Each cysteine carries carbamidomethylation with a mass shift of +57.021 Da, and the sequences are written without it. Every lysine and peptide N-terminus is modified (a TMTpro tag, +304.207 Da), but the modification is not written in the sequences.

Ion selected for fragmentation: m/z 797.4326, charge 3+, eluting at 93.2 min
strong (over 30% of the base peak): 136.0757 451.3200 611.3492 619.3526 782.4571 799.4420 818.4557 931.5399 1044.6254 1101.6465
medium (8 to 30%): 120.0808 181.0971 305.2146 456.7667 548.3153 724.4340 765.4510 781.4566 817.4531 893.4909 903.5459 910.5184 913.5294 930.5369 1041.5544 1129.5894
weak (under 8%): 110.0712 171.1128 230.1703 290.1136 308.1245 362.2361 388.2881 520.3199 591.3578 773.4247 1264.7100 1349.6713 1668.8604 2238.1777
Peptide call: GWAPTLIGYSMQGLCK (near certain, 99%)
Modifications: only the fixed ones
Calculated mass: 2389.2783 Da
Precursor mass error: -1.0 ppm
Backbone bonds with an ion: 9 of 15
Neutral mass: 2389.276 Da
Peak assignments:
  451.32 y1
  611.35 y2
  724.43 y3
  781.46 y4
  362.24 b1
  548.32 b2
  619.35 b3
  817.45 b5
  930.54 b6
  799.44 b5-H2O
  520.32 a2
  591.36 a3
  171.11 IG internal
  290.11 GYS-H2O internal
  308.12 GYS internal
  136.08 imm Y
  305.21 tag ion

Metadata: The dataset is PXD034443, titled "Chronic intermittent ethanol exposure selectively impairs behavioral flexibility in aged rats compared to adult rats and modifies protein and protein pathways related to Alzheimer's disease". The sample was obtained from Rattus norvegicus. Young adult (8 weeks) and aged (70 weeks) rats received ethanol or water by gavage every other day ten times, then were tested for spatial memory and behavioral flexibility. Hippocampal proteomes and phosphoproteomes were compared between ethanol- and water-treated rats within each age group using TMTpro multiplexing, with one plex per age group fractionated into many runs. Hippocampus homogenized in 8 M urea/HEPES by sonication, reduced with TCEP, alkylated with iodoacetamide, trypsin digested; TMTpro labelled, fractionated, phosphopeptides enriched for phospho runs; analysed on Q Exactive HF. Conditions of this sample: material: hippocampus; time: young adult (8 weeks old at start); tmt mix: ethanol gavage and water gavage rats; fraction: 24. The protease used was trypsin. Spectra from Q Exactive HF.